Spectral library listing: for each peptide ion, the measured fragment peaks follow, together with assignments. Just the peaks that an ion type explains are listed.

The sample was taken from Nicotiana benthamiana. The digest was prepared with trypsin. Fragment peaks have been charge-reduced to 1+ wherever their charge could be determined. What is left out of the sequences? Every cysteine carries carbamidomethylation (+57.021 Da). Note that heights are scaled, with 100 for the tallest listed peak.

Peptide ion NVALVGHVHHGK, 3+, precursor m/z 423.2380
#1 {110.071, 31} (H immonium)
#2 {129.102, 30} (y1-H2O)
#3 {130.086, 14} (y1-NH3)
#4 {147.113, 39} (y1)
#5 {186.124, 100} (a2)
#6 {187.108, 11} (y2-NH3)
#7 {204.134, 16} (y2)
#8 {214.118, 23} (b2)
#9 {341.194, 19} (y3)
#10 {478.250, 9} (y4)
#11 {577.316, 11} (y5)
#12 {714.381, 9} (y6)
#13 {771.401, 60} (y7)
#14 {870.469, 58} (y8)
#15 {983.553, 33} (y9)
#16 {1054.590, 78} (y10)
P(correct): 99%

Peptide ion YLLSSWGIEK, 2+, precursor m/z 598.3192
#1 {102.055, 3} (E immonium)
#2 {129.102, 9} (y1-H2O)
#3 {130.086, 4} (y1-NH3)
#4 {136.076, 86} (Y immonium)
#5 {147.113, 8} (y1)
#6 {159.091, 5} (W immonium)
#7 {173.128, 4} (int. LS-CO)
#8 {199.180, 6} (int. LL-CO)
#9 {201.123, 6} (int. LS)
#10 {227.175, 3} (int. LL)
#11 {249.159, 85} (a2)
#12 {258.145, 5} (y2-H2O)
#13 {276.154, 5} (y2)
#14 {277.155, 44} (b2)
#15 {331.140, 2} (int. SWG)
#16 {389.237, 6} (y3)
#17 {418.172, 3} (int. SSWG)
#18 {446.261, 11} (y4)
#19 {632.341, 9} (y5)
#20 {719.372, 17} (y6)
#21 {788.397, 3} (y7-H2O)
#22 {806.403, 54} (y7)
#23 {901.477, 6} (y8-H2O)
#24 {919.487, 100} (y8)
#25 {1014.559, 2} (y9-H2O)
#26 {1032.571, 13} (y9)
P(correct): 99%

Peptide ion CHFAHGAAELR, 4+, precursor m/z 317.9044
#1 {102.055, 43} (E immonium)
#2 {110.071, 77} (H immonium)
#3 {120.081, 100} (F immonium)
#4 {175.119, 88} (y1)
#5 {288.203, 45} (y2)
#6 {355.645, 57} (b6++)
#7 {399.235, 35} (y3-H2O)
#8 {625.266, 14} (a5)
#9 {653.261, 30} (b5)
#10 {753.325, 28} (a7)
#11 {781.318, 59} (b7)
#12 {852.356, 22} (b8)
P(correct): 99%

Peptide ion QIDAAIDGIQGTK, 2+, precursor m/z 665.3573
#1 {101.071, 20} (a1)
#2 {129.102, 32} (y1-H2O)
#3 {130.086, 10} (y1-NH3)
#4 {147.113, 21} (y1)
#5 {214.155, 60} (a2)
#6 {224.140, 14} (b2-H2O)
#7 {225.123, 14} (b2-NH3)
#8 {242.150, 21} (b2)
#9 {305.182, 15} (y3)
#10 {339.166, 13} (b3-H2O)
#11 {340.150, 33} (b3-NH3)
#12 {410.204, 9} (b4-H2O)
#13 {411.188, 53} (b4-NH3)
#14 {433.241, 22} (y4)
#15 {482.224, 30} (b5-NH3)
#16 {603.346, 43} (y6)
#17 {718.373, 68} (y7)
#18 {831.456, 73} (y8)
#19 {902.493, 63} (y9)
#20 {973.533, 29} (y10)
#21 {1088.559, 100} (y11)
P(correct): 99%

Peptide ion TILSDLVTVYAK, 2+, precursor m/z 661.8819
#1 {129.102, 2} (y1-H2O)
#2 {130.086, 1} (y1-NH3)
#3 {136.076, 3} (Y immonium)
#4 {147.113, 3} (y1)
#5 {187.144, 100} (a2)
#6 {201.123, 5} (y2-NH3)
#7 {215.139, 42} (b2)
#8 {218.150, 3} (y2)
#9 {316.150, 5} (int. LSD)
#10 {328.223, 4} (b3)
#11 {381.213, 11} (y3)
#12 {415.219, 2} (int. SDLV)
#13 {429.234, 2} (int. ILSD)
#14 {480.283, 4} (y4)
#15 {512.271, 2} (b5-H2O)
#16 {530.284, 1} (b5)
#17 {581.329, 12} (y5)
#18 {680.398, 9} (y6)
#19 {908.508, 12} (y8)
#20 {995.540, 39} (y9)
#21 {1090.619, 2} (y10-H2O)
#22 {1108.624, 58} (y10)
P(correct): 99%